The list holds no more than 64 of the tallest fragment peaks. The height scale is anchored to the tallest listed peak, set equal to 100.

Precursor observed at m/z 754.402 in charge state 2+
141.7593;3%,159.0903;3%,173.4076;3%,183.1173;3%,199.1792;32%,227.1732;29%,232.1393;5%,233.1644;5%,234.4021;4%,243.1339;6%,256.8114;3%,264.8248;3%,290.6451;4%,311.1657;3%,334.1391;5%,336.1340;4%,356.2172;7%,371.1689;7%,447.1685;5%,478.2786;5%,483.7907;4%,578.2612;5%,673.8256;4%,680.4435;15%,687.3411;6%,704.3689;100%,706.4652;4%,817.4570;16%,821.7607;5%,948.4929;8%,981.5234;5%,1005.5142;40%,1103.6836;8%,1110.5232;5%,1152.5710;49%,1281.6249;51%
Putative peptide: LIEFGMIPEFVGR
Estimated confidence: 99%
Other candidates: none in contention
Chemical formula: C71H110N16O18S; Observed mass: 1506.789 Da; Stretches of unproven order: P8-E9, F10-V11, G12-R13
Interpreted peaks:
a2	199.1792
b2	227.1732
y2	232.1393
int. IE	243.1339
int. EFG	334.1391
int. FGM	336.1340
b3	356.2172
y4	478.2786
y6-NH3	687.3411
y6	704.3689
y7	817.4570
y8	948.4929
y9	1005.5142
y10	1152.5710
y11	1281.6249

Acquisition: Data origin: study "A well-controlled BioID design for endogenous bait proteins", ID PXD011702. Sample origin: Homo sapiens. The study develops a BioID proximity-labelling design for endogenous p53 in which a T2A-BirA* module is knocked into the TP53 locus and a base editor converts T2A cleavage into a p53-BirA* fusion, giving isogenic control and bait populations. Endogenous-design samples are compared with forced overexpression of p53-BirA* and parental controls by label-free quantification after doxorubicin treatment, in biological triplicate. Digestion of the proteins employed trypsin. The mass spectrometer was Q Exactive. Fragment m/z values are singly charged equivalents where a charge could be assigned, and as recorded otherwise.